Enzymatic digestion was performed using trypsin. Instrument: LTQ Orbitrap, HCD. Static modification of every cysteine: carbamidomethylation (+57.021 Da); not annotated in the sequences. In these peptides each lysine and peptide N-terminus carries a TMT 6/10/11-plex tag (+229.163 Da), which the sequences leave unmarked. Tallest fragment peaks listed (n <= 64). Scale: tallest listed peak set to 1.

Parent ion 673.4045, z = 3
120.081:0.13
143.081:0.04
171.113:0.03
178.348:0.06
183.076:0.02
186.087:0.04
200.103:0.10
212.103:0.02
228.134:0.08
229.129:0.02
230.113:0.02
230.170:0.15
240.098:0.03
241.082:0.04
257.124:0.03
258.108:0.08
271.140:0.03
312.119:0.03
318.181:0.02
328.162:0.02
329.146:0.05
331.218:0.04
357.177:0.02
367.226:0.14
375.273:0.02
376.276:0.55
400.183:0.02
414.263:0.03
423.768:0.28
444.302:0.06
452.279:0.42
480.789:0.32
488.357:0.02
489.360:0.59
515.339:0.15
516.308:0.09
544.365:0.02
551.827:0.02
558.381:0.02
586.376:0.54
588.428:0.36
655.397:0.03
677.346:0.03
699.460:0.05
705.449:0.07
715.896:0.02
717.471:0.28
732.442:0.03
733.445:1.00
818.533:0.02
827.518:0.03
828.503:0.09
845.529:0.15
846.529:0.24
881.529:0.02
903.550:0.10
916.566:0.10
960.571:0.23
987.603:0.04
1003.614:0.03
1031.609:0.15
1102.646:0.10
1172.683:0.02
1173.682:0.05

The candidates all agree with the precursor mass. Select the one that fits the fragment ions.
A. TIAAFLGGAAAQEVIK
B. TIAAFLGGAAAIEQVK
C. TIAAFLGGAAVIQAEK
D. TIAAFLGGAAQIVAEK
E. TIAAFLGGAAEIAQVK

Choice A, TIAAFLGGAAAQEVIK. Matched b and y ions stand at 19 for A, 17 for B, 14 for C, 14 for D and 14 for E.

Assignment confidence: very high
Ions assigned: immonium F = 120.081, internal AA = 143.081, internal LG = 171.113, internal GGA = 186.087, internal AQ = 200.103, internal LGG = 228.134, internal QE-CO = 230.113, whole tag = 230.170, internal QE-H2O = 240.098, internal GGAA = 257.124, internal QE = 258.108, internal AAQ = 271.140, internal FLG = 318.181, internal AQE = 329.146, b1 = 331.218, internal QEV = 357.177, y1 = 376.276, internal AAQE = 400.183, y5-H2O++ = 414.263, b2 = 444.302, y2 = 489.360, b3 = 515.339, a4 = 558.381, b4 = 586.376, y3 = 588.428, y4-H2O = 699.460, a5 = 705.449, y4 = 717.471, b5 = 733.445, a6 = 818.533, y5-H2O = 827.518, y5 = 845.529, b6 = 846.529, b7 = 903.550, y6 = 916.566, b8 = 960.571, y7 = 987.603, a9 = 1003.614, b9 = 1031.609, b10 = 1102.646, y10 = 1172.683, b11 = 1173.682